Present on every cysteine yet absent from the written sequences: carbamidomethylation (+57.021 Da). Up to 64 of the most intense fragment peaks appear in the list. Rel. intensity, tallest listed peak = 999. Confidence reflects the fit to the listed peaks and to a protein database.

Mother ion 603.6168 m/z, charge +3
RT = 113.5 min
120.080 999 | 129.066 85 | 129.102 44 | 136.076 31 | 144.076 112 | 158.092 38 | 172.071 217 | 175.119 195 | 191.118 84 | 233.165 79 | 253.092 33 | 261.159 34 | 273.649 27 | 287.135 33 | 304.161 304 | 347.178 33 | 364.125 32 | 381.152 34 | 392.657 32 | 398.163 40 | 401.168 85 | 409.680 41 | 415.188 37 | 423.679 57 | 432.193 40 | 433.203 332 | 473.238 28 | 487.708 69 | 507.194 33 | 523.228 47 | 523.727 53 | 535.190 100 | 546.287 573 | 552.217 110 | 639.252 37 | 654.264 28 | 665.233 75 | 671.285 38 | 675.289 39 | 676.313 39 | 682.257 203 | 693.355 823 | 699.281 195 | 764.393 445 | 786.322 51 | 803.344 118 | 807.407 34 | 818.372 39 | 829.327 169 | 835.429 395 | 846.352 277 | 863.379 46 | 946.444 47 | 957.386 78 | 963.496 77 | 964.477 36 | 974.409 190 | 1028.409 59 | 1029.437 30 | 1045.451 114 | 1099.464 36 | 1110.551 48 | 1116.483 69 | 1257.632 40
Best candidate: (+43.01)-QQDHFFQAAFLEER
P(correct): 65%
Fragment ions:
175.119 y1
304.161 y2
433.203 y3
546.287 y4
273.649 y4^2+
693.355 y5
347.178 y5^2+
764.393 y6
835.429 y7
963.496 y8
1110.551 y9
1257.632 y10
172.071 b1
552.217 b4
699.281 b5
846.352 b6
423.679 b6^2+
974.409 b7
487.708 b7^2+
1045.451 b8
523.228 b8^2+
1116.483 b9
158.092 y1-17
287.135 y2-17
415.188 y3-18
473.238 y8-18^2+
535.190 b4-17
682.257 b5-17
829.327 b6-17
957.386 b7-17
1099.464 b9-17
144.076 a1
671.285 a5
233.165 FL-28 internal
253.092 DH internal
261.159 FL internal
381.152 QDH internal
120.080 Imm-F
523.727 b8^2+ 13C

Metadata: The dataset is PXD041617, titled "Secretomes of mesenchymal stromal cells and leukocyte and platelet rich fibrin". Species sampled: Homo sapiens. Recorded for this sample: material: L-PRF conditioned medium; extract: conditioned medium, 3 kDa ultrafiltration. The peptides come from proteins digested with trypsin. Fragmentation: HCD; instrument: LTQ Orbitrap Elite.